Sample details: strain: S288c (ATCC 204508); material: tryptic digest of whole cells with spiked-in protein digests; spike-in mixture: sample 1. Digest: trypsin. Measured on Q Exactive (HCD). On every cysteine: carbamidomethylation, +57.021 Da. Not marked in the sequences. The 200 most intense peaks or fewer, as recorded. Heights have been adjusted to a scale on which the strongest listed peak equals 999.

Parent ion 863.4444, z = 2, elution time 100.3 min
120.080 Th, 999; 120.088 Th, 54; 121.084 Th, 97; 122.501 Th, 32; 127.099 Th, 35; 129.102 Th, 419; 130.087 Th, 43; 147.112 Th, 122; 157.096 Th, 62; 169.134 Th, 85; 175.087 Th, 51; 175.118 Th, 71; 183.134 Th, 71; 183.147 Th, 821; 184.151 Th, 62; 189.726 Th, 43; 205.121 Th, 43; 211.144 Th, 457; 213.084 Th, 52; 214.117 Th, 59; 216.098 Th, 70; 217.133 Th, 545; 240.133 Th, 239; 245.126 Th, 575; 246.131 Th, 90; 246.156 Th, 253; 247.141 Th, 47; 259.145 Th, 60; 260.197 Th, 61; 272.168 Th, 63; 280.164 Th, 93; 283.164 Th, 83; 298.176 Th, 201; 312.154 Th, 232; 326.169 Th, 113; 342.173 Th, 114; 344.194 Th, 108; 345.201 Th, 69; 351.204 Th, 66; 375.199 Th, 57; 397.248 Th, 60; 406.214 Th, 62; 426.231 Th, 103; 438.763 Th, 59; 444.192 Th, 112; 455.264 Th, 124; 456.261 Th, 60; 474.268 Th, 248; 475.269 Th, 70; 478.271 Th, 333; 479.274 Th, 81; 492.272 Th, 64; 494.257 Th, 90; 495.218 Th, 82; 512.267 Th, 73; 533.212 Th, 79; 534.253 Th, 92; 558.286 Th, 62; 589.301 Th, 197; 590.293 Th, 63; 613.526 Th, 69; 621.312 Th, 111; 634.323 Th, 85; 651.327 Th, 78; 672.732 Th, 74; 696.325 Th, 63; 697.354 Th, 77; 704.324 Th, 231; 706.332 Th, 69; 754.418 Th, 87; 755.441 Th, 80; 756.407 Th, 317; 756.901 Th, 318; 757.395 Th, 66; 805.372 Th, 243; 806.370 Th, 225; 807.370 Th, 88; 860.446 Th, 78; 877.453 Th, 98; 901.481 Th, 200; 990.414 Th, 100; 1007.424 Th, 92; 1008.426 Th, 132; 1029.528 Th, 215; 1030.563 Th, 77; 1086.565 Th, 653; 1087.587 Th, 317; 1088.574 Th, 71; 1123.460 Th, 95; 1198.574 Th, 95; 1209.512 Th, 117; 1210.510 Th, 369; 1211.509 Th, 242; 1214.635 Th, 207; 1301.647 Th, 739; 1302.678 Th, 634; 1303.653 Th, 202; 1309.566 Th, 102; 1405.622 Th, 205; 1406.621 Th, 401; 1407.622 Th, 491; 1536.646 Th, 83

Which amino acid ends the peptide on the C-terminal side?
Residue: lysine (K).

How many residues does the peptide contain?
Its length is 16 residues.

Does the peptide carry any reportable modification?
No, none.

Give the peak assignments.
147.112 is y1 | 260.197 is y2 | 478.271 is y4 | 754.418 is y6 | 901.481 is y7 | 1029.528 is y9 | 1086.565 is y10 | 1214.635 is y11 | 1301.647 is y12 | 651.327 is y12(2+) | 756.407 is y14(2+) | 312.154 is b3 | 512.267 is b5 | 697.354 is b7 | 129.102 is y1-H2O | 130.087 is y1-NH3 | 494.257 is b5-H2O | 280.164 is internal PLS-H2O | 298.176 is internal PLS | 326.169 is internal DPL | 426.231 is internal PLSQ | 120.080 is F immonium | 121.084 is F immonium 13C | 479.274 is y4 13C

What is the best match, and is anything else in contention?
VDPLSQGGAFYISMIK
Estimated confidence: very high
Not ruled out: none

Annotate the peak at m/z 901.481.
The ion at m/z 901.481 is y7, corresponding to the last 7 residues (FYISMIK), charge 1+.

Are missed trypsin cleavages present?
It has none.

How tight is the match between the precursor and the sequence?
Theoretical m/z 863.4476; mass error -3.8 ppm.